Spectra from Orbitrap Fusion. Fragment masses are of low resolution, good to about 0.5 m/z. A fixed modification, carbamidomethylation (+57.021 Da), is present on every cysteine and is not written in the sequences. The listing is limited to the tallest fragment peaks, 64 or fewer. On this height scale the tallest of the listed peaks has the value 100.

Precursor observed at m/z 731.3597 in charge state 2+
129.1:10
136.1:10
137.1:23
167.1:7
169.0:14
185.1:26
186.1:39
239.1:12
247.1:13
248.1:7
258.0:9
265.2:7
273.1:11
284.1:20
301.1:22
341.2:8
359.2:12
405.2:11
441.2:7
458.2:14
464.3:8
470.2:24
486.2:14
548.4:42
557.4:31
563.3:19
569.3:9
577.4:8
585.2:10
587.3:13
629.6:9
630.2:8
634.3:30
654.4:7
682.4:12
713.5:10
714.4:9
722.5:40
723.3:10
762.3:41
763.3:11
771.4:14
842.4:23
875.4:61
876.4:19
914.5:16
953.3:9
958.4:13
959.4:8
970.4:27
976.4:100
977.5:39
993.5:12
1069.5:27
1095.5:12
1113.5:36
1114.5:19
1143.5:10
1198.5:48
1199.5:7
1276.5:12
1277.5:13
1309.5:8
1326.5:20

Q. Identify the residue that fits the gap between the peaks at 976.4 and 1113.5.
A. The two peaks differ by 137.1; this matches histidine (H), residue mass 137.1.

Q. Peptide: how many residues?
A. It contains 13 residues.

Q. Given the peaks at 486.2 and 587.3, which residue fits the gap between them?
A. The residue matching the gap of 101.1 is threonine (T), residue mass 101.0.

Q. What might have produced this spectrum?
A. GQYHTLQAGFSSR(+10.01)
Assignment confidence: confident

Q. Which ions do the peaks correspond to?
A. 136.1: Imm-Y | 167.1: y1-H2O | 169.0: b2-NH3 | 185.1: y1 | 186.1: b2 | 341.2: y3-H2O | 359.2: y3 | 441.2: b8-H2O^2+ | 458.2: a4 | 486.2: b4 | 548.4: y10-H2O^2+ | 557.4: y10^2+ | 563.3: y5 | 569.3: b5-H2O | 587.3: b5 | 634.3: y6 | 722.5: precursor-H2O^2+ | 762.3: y7 | 763.3: y7 isotope | 875.4: y8 | 876.4: y8 isotope | 958.4: y9-H2O | 976.4: y9 | 977.5: y9 isotope | 1095.5: y10-H2O | 1113.5: y10 | 1114.5: y10 isotope | 1276.5: y11 | 1277.5: b12

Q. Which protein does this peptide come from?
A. Plakophilin-3 (PKP3, Q9Y446), residues 82 to 94.

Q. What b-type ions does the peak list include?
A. b2, b4, b5 and b12.

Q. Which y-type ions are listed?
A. y1, y3, y5, y6, y7, y8, y9, y10 and y11.